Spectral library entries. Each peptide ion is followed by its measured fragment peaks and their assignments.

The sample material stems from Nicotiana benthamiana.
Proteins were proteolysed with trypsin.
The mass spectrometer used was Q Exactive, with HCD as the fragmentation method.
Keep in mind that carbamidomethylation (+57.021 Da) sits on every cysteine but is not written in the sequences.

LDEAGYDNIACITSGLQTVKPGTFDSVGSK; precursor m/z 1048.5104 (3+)
201.122 (11) [a2] / 228.134 (20) [internal NI] / 229.118 (28) [b2] / 230.114 (15) [internal QT] / 258.108 (15) [internal EAG] / 316.114 (16) [internal DEA] / 329.183 (11) [internal QTV] / 333.193 (14) / 347.228 (27) / 358.160 (29) [b3] /
404.230 (18) / 419.157 (12) / 429.198 (12) [b4] / 460.315 (14) / 477.268 (14) [y5] / 573.301 (27) / 739.377 (13) / 793.385 (19) / 847.447 (13) / 850.927 (13) /
854.450 (12) [y17++] / 859.430 (28) / 859.930 (32) / 860.445 (20) / 892.457 (17) / 904.972 (32) [y18++] / 961.515 (15) [y19++] / 977.475 (17) / 991.439 (13) [b9] / 994.484 (60) [y10] /
1016.996 (13) / 1017.506 (26) / 1039.010 (13) / 1039.517 (28) / 1040.000 (29) / 1041.527 (36) [y20++] / 1064.502 (12) / 1077.047 (100) [y21++] / 1092.575 (18) / 1122.584 (24) [y11] /
1133.589 (15) [y22++] / 1165.538 (20) / 1167.542 (15) / 1190.622 (16) [y23++] / 1191.111 (26) / 1197.531 (14) / 1239.630 (28) [y24-NH3++] / 1248.133 (31) [y24++] / 1279.629 (19) / 1307.725 (18) /
1322.693 (14) [y13] / 1329.646 (13) [y25++] / 1338.700 (25) / 1358.174 (31) [y26++] / 1393.699 (14) [y27++] / 1394.693 (19) / 1449.711 (12) [y28-NH3++] / 1450.737 (17) [y14] / 1596.803 (15) / 1639.810 (11) /
1707.859 (12) / 1717.861 (11) / 1718.865 (15) / 1725.849 (10)
Conf.: near certain